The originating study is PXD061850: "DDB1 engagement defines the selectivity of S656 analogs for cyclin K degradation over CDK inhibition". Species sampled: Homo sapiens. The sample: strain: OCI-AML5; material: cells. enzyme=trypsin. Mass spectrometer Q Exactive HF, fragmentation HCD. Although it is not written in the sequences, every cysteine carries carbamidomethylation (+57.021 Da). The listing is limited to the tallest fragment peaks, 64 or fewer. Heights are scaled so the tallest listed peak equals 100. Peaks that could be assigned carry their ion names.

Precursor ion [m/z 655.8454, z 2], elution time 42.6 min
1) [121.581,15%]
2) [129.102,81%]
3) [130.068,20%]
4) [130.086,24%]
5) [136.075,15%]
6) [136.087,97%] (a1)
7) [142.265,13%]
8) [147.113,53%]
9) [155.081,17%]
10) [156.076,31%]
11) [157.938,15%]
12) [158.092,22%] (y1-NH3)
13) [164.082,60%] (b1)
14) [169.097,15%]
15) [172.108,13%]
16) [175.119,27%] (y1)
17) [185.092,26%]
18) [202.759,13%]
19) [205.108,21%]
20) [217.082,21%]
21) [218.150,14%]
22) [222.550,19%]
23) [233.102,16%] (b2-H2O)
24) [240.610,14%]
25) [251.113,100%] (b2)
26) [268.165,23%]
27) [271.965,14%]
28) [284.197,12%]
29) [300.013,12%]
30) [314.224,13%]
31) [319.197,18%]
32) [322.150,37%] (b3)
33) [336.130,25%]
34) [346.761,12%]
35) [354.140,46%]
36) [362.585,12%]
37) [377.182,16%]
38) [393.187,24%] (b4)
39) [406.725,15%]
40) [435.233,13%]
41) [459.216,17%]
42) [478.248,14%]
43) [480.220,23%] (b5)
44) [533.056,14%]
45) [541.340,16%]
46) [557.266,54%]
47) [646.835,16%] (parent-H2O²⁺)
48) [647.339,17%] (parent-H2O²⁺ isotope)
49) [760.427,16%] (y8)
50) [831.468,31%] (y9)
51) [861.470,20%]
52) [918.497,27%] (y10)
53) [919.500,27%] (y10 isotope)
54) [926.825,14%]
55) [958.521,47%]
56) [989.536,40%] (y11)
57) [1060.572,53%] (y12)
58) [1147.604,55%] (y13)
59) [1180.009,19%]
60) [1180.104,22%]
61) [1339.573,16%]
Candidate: (+26)-HSAASAAAVAVSSR (confidence 80%); something unlisted (confidence 20%)
Precursor neutral mass: 1309.676 Da